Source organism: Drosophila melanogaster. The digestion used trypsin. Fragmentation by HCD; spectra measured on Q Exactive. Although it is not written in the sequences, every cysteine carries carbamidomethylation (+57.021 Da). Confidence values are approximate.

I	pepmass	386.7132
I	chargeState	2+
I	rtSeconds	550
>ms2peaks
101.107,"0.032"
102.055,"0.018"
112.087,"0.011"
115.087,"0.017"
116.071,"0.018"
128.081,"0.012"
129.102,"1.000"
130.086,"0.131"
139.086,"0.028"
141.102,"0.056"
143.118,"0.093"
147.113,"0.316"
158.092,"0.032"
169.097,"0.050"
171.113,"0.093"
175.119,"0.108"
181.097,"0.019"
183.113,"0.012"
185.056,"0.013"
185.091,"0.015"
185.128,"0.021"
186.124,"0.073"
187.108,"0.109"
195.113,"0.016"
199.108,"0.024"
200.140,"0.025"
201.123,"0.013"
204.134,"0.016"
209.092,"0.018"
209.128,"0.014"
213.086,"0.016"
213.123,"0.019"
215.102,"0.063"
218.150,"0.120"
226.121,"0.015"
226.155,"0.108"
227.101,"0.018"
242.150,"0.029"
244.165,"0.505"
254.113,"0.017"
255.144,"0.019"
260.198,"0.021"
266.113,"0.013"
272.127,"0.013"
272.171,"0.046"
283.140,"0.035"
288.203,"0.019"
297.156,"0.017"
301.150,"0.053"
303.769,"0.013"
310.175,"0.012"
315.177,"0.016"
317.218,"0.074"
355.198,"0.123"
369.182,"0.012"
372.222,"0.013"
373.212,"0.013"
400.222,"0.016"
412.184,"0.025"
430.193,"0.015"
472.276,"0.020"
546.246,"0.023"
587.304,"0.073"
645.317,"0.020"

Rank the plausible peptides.
GKDVEPK
How sure: 99%
Alternative assignments: none found

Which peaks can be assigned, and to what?
ion	m/z
Imm-K	101.107
Imm-E	102.055
y1-18	129.102
y1-17	130.086
y1	147.113
b2-17	169.097
b2	186.124
y2-18	226.155
y2	244.165
b3-18	283.140
b3	301.150
y3-18	355.198
a4	372.222
y3	373.212
b4	400.222
y4	472.276
y5	587.304

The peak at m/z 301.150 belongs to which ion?
Identity of m/z 301.150: b3 - the first 3 residues (GKD), charge 1+.

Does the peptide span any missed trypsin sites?
1, on the C-terminal side of K2.